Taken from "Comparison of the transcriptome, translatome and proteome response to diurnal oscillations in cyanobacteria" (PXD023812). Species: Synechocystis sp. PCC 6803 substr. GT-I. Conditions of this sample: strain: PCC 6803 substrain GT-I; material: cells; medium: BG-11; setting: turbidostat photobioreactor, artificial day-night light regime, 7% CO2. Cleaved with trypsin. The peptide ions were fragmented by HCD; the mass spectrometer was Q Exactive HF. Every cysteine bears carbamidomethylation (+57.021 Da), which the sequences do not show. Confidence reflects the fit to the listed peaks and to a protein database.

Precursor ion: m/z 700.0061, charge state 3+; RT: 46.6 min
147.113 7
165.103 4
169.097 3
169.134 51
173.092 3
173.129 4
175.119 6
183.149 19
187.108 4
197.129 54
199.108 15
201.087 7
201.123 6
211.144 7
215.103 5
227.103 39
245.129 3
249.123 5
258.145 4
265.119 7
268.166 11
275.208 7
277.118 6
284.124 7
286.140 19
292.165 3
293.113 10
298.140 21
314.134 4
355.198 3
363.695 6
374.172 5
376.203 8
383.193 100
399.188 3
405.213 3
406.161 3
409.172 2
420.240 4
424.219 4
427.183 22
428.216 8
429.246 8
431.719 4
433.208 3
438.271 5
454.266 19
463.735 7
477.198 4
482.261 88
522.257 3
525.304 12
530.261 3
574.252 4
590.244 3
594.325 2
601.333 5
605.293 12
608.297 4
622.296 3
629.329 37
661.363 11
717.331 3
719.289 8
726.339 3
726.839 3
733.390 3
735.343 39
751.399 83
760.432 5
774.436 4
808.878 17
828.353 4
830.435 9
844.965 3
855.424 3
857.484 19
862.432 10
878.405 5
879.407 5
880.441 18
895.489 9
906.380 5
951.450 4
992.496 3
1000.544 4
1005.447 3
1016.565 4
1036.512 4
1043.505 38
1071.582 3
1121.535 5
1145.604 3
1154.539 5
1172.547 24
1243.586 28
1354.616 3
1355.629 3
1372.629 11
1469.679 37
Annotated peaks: y1+ +K at 147.11 | y2+ +K at 275.21 | y3+ +Y at 438.27 | y4+ +S at 525.30 | y6+ +PE at 751.40 | y6++ at 376.20 | y7+ +E at 880.44 | y8+ +Y at 1043.51 | y8++ at 522.26 | y9+ +E at 1172.55 | y10+ +A at 1243.59 | y10++ at 622.30 | y11+ +E at 1372.63 | y12+ +P at 1469.68 | y12++ at 735.34 | y13++ +F at 808.88 | y16++ +ADV at 951.45 | b2+ +[+26.0157]-VA at 197.13 | b3+ +A at 268.17 | b4+ +D at 383.19 | b5+ +V at 482.26 | b6+ +F at 629.33 | b8+ +PE at 855.42 | y6-H2O+ at 733.39 | y7-H2O+ at 862.43 | y7-H2O++ at 431.72 | y9-H2O+ at 1154.54 | y11-H2O+ at 1354.62 | y12-H2O++ at 726.34 | a2+ at 169.13 | a4+ at 355.20 | a5+ at 454.27 | a6+ at 601.33 | EA-CO internal at 173.09 | DV-CO internal at 187.11 | PE-CO internal at 199.11 | EA internal at 201.09 | DV internal at 215.10 | PE internal at 227.10 | FP internal at 245.13 | EY-CO internal at 265.12 | ADV internal at 286.14 | YK internal at 292.17 | EY internal at 293.11 | PEA internal at 298.14 | PES internal at 314.13 | FPE internal at 374.17 | PEAE internal at 427.18 | ADVF internal at 433.21 | PESY internal at 477.20 | PEAEY internal at 590.24 | PESYK internal at 605.29 | PEAEYE internal at 719.29 | y12-H2O++ 13C at 726.84 | y11-H2O+ 13C at 1355.63
Candidate sequences:
1. [+26.0157]-VAADVFPEAEYEPESYKK, probable
PTMs: an acetaldehyde adduct on the N-terminus
Bond coverage: 15 of 17
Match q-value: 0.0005
Protein match: Trigger factor (tig, Q55511)
Neutral mass: 2096.996 Da
Residues the ladder does not order: V1-A2, P13-E14